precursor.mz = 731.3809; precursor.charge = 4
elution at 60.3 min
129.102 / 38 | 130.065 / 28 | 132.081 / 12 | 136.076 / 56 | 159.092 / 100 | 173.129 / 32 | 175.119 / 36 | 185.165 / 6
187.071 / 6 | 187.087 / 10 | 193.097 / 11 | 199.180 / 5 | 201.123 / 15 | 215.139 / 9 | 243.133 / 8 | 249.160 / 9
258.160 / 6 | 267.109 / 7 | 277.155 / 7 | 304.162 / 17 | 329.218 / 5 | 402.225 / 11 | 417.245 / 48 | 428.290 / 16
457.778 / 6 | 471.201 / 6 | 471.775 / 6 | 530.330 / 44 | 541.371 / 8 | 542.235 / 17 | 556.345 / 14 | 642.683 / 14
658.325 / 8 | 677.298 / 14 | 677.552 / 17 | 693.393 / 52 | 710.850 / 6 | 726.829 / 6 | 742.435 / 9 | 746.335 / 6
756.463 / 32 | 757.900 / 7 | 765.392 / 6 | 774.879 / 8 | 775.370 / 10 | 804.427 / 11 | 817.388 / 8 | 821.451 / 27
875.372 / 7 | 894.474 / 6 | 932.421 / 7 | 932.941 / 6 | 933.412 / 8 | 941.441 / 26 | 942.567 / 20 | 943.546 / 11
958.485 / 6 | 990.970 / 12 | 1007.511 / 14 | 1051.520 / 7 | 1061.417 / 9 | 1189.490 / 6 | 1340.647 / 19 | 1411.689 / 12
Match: SLKVLSGAWVGFEHAGFQ(deam)GQ(deam)QYILER (prob. 90%)
Monoisotopic mass: 2921.4712 Da
Share of listed intensity explained: 66%
Bonds covered: 17 of 25
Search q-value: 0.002
Order not fixed by the main ion series: S1-L2, S6-A8, G11-E13, G16-Q18, G19-Q20
Assigned peaks:
| m/z | ion |
|---|---|
| 136.076 | imm Y |
| 159.092 | imm W |
| 173.129 | a2 |
| 175.119 | y1 |
| 187.071 | Q(deam)G internal |
| 201.123 | b2 |
| 215.139 | LE-CO internal |
| 243.133 | LE internal |
| 249.160 | YI-CO internal |
| 267.109 | EH internal |
| 277.155 | YI internal |
| 304.162 | y2 |
| 329.218 | b3 |
| 402.225 | y6-H2O++ |
| 417.245 | y3 |
| 428.290 | b4 |
| 471.201 | GFEH internal |
| 471.775 | b9++ |
| 530.330 | y4 |
| 541.371 | b5 |
| 693.393 | y5 |
| 756.463 | b8 |
| 774.879 | y13++ |
| 804.427 | y6-NH3 |
| 821.451 | y6 |
| 941.441 | y16++ |
| 958.485 | b18++ |
| 990.970 | y17++ |
| 1007.511 | y8 |
| 1051.520 | b20++ |
| 1340.647 | y11 |
| 1411.689 | y12 |

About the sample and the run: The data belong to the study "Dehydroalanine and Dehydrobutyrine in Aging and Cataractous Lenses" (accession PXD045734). The sample comes from Homo sapiens. Sample conditions: material: lens fiber cells; extract: urea-insoluble fraction; lens region: outer nucleus. The enzyme used for digestion was trypsin. Spectra were recorded on Q Exactive using HCD fragmentation.